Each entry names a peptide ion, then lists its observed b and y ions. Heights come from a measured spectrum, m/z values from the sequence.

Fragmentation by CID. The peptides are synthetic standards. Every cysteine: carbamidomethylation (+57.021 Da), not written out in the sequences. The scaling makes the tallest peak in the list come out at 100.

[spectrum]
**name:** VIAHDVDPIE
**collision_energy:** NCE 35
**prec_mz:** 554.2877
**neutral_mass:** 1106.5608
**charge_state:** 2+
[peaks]
213.16 = 3 b(2)
261.14 = 5 y(2)
358.20 = 49 y(3)
421.26 = 3 b(4)
424.22 = 62 b(8)^2+
473.22 = 18 y(4)
480.76 = 99 b(9)^2+
504.75 = 77 y(9)^2+
536.28 = 24 b(5)
635.35 = 19 b(6)
750.38 = 72 b(7)
847.43 = 42 b(8)
895.42 = 8 y(8)
960.51 = 100 b(9)

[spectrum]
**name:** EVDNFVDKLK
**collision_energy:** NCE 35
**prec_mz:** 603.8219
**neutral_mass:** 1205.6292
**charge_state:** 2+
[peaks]
229.12 = 17 b(2)
260.20 = 21 y(2)
344.15 = 14 b(3)
375.23 = 1 y(6)^2+
388.29 = 1 y(3)
432.25 = 29 y(7)^2+
458.19 = 2 b(4)
474.23 = 26 b(8)^2+
489.77 = 72 y(8)^2+
503.32 = 21 y(4)
530.77 = 2 b(9)^2+
539.30 = 12 y(9)^2+
863.50 = 50 y(7)
947.45 = 8 b(8)
978.53 = 100 y(8)
1060.53 = 25 b(9)

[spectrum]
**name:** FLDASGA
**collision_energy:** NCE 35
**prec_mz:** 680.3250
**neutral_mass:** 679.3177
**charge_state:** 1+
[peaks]
234.11 = 4 y(3)
261.16 = 7 b(2)
305.15 = 4 y(4)
376.19 = 32 b(3)
420.17 = 18 y(5)
447.22 = 47 b(4)
533.26 = 2 y(6)
534.26 = 100 b(5)
591.28 = 47 b(6)

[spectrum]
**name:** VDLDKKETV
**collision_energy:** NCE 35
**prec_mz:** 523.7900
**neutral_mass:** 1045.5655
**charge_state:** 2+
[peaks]
215.10 = 9 b(2)
219.13 = 6 y(2)
302.69 = 6 y(5)^2+
328.19 = 3 b(3)
348.18 = 2 y(3)
360.20 = 3 y(6)^2+
414.73 = 7 b(7)^2+
416.74 = 100 y(7)^2+
443.21 = 11 b(4)
465.25 = 15 b(8)^2+
474.26 = 82 y(8)^2+
476.27 = 14 y(4)
571.31 = 4 b(5)
604.37 = 23 y(5)
699.40 = 8 b(6)
719.39 = 18 y(6)
828.45 = 9 b(7)
832.48 = 16 y(7)
929.49 = 3 b(8)
947.50 = 6 y(8)